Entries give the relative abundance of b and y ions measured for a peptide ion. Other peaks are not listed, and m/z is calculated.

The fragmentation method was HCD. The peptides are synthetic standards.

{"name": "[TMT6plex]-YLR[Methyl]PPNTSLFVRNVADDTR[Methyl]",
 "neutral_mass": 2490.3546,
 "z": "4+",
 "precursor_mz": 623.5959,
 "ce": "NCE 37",
 "x": [189.13, 290.18, 338.72, 393.23, 405.21, 506.32, 520.24, 543.32, 563.33, 573.63, 586.83, 591.27, 601.35, 603.81, 605.98, 634.37, 643.38, 658.05, 660.36, 662.69, 690.34, 696.39, 700.38, 703.87, 716.91, 734.73, 754.40, 766.45, 768.42, 804.38, 811.42, 859.94, 908.47],
 "I": [6, 88, 3, 4, 6, 3, 2, 9, 4, 7, 2, 6, 3, 13, 37, 1, 4, 2, 1, 11, 3, 17, 15, 3, 8, 100, 2, 6, 18, 4, 2, 2, 3],
 "ann": ["y1+", "y2+", "b3++", "b1+", "y3+", "b2+", "y4+", "b7++", "b12+++", "y15+++", "b8++", "y5+", "b13+++", "y10++", "y16+++", "b14+++", "b9++", "b15+++", "y11++", "y17+++", "y6+", "b16+++", "y18+++", "y12++", "b10++", "b17+++", "y13++", "b11++", "b18+++", "y7+", "y14++", "y15++", "y16++"]}

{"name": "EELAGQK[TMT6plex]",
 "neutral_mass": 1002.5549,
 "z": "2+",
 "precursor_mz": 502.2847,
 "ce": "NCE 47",
 "x": [259.09, 372.18, 376.28, 504.33, 561.36, 632.39, 745.48],
 "I": [87, 3, 96, 20, 100, 55, 8],
 "ann": ["b2+", "b3+", "y1+", "y2+", "y3+", "y4+", "y5+"]}

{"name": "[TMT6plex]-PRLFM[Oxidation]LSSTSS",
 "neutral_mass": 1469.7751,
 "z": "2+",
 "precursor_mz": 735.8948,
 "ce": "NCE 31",
 "x": [106.05, 193.08, 294.13, 381.16, 445.76, 483.32, 502.30, 545.82, 589.33, 639.86, 683.37, 743.48, 890.51, 1003.60, 1090.63, 1177.66, 1278.71],
 "I": [7, 53, 17, 7, 24, 10, 26, 65, 62, 100, 100, 14, 9, 15, 19, 25, 12],
 "ann": ["y1+", "y2+", "y3+", "y4+", "b5++", "b2+", "b6++", "b7++", "b8++", "b9++", "b10++", "b4+", "b5+", "b6+", "b7+", "b8+", "b9+"]}

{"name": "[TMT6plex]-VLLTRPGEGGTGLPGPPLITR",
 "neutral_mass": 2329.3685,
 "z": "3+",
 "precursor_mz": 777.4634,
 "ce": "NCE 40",
 "x": [175.12, 276.17, 300.20, 329.24, 348.72, 377.23, 389.25, 406.78, 425.76, 442.32, 502.33, 548.34, 555.41, 599.39, 605.36, 655.89, 656.45, 684.40, 696.44, 740.94, 753.46, 789.46, 812.56, 817.97, 850.51, 866.50, 945.03, 963.60, 971.57, 1001.58, 1020.62, 1078.64, 1121.67, 1235.71, 1367.78, 1421.77, 1518.83],
 "I": [69, 11, 4, 40, 17, 3, 9, 7, 6, 31, 4, 10, 23, 20, 3, 6, 11, 53, 19, 59, 27, 12, 4, 100, 85, 5, 9, 7, 7, 18, 11, 14, 3, 16, 6, 6, 28],
 "ann": ["y1+", "y2+", "y5++", "b1+", "y6++", "y7++", "y3+", "b5++", "y8++", "b2+", "y4+", "b8++", "b3+", "y5+", "b10++", "b11++", "b4+", "b12++", "y6+", "b13++", "y7+", "b14++", "b5+", "b15++", "y8+", "b16++", "y19++", "y9+", "b18++", "y20++", "y10+", "b20++", "y11+", "y13+", "b12+", "y15+", "y16+"]}

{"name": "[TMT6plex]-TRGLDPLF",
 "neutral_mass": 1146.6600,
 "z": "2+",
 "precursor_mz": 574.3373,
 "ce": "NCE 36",
 "x": [166.09, 279.17, 329.22, 376.22, 386.73, 435.26, 491.80, 657.42, 772.45],
 "I": [2, 1, 2, 2, 100, 7, 3, 1, 9],
 "ann": ["y1+", "y2+", "b4++", "y3+", "b5++", "b6++", "b7++", "b4+", "b5+"]}

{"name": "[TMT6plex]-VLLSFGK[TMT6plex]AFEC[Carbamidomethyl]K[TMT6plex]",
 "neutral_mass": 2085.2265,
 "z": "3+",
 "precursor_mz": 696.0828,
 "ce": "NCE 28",
 "x": [329.24, 376.28, 442.32, 536.31, 555.41, 602.40, 620.86, 637.92, 642.44, 649.37, 711.45, 722.90, 766.42, 775.97, 812.42, 822.96, 879.50, 883.45],
 "I": [70, 17, 36, 23, 28, 47, 15, 51, 23, 43, 47, 28, 70, 62, 28, 74, 100, 13],
 "ann": ["b1+", "y1+", "b2+", "y2+", "b3+", "b7++", "y6++", "b8++", "b4+", "y7++", "b9++", "y8++", "y9++", "b10++", "y4+", "y10++", "y11++", "y5+"]}